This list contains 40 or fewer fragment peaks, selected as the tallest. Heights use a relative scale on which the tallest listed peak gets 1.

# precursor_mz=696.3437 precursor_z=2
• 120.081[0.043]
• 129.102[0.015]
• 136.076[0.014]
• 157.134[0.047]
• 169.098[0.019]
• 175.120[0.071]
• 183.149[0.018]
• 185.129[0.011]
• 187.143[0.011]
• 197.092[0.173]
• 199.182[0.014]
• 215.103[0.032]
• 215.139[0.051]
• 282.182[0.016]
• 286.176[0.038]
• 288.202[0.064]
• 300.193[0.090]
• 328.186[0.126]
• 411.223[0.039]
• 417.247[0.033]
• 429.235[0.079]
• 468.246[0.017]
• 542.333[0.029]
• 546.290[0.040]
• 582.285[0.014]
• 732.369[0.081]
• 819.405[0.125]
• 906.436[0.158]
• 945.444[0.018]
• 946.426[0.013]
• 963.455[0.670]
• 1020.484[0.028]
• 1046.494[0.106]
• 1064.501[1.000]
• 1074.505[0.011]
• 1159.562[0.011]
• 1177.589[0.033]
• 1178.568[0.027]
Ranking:
- (ac)-TAITGSSWEELR: secure, 99%
Mods: acetylation on the N-terminus; Molecular formula: C60H94N16O22; Calculated mass: 1390.6729 Da; Bonds covered: 10 of 11; Protein: Golgi SNAP receptor complex member 1 (LOC113503049, A0A7E5WIV8); Organism: Trichoplusia ni; Observed mass: 1390.673 Da; Residues whose order the peaks leave open: T1-A2
What each peak is: int AI-CO = 157.13, y1 = 175.12, int AI = 185.13, int IT-CO = 187.14, b2-H2O = 197.09, b2 = 215.10, int IT = 215.14, int AIT = 286.18, y2 = 288.20, a3 = 300.19, b3 = 328.19, b4-H2O = 411.22, y3 = 417.25, b4 = 429.24, b5-H2O = 468.25, y4 = 546.29, y5 = 732.37, y6 = 819.41, y7 = 906.44, y8-H2O = 945.44, y8-NH3 = 946.43, y8 = 963.46, y9-H2O = 1046.49, y9 = 1064.50, y10 = 1177.59

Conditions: The study's record names Spodoptera frugiperda and Trichoplusia ni. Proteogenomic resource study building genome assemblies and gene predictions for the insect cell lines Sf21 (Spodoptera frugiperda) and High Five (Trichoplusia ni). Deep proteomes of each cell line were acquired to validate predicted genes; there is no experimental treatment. Conditions of this sample: strain: High Five; material: cells; extract: tryptic peptides, high pH reversed-phase prefractionated; method: MaxQuant Andromeda peak list, HCD FTMS. The digest was prepared with trypsin. The peak lists were processed by MaxQuant, which moves fragments of known charge to their 1+ m/z.